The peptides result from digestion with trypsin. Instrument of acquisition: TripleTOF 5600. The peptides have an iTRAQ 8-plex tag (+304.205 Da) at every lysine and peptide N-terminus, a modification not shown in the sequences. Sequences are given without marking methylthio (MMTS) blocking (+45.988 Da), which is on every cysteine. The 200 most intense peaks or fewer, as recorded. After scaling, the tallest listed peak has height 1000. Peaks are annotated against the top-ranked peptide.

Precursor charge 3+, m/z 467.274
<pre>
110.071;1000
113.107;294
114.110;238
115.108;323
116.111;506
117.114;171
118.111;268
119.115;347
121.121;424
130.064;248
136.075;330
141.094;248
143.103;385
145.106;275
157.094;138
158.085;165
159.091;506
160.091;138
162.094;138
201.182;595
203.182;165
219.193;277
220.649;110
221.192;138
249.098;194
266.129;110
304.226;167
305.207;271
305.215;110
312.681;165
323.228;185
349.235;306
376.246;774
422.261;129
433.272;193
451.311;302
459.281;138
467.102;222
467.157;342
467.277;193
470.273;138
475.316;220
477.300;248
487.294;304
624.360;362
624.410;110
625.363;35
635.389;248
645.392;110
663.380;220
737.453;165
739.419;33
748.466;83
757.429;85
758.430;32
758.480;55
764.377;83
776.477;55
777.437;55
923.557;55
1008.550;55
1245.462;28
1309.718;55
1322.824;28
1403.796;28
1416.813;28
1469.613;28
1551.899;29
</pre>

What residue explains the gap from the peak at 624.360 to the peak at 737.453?
With a residue mass of 113.084, leucine or isoleucine (L/I) matches the gap of 113.093.

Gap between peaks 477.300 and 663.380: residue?
Measured gap 186.080 versus residue mass 186.079: a match to tryptophan (W).

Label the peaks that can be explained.
- y4, 487.294
- y5 +H, 624.360
- y5++, 312.681
- y6 +L, 737.453
- b1 +A, 376.246
- b2 +T, 477.300
- b3 +W, 663.380
- b4 +L, 776.477
- y4-NH3, 470.273
- b2-H2O, 459.281
- a3, 635.389
- a4, 748.466
- parent+++, 467.277
- imm. H, 110.071
- imm. W, 159.091
- tag ion, 305.215
- reporter, 113.107
- reporter, 114.110
- reporter, 115.108
- reporter, 116.111
- reporter, 117.114
- reporter, 118.111
- reporter, 119.115
- reporter, 121.121
- y5 iso1, 625.363

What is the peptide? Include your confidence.
ATWLHQALR
Confidence: 0.99

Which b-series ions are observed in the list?
b1, b2, b3 and b4.

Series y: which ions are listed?
y4, y5 and y6.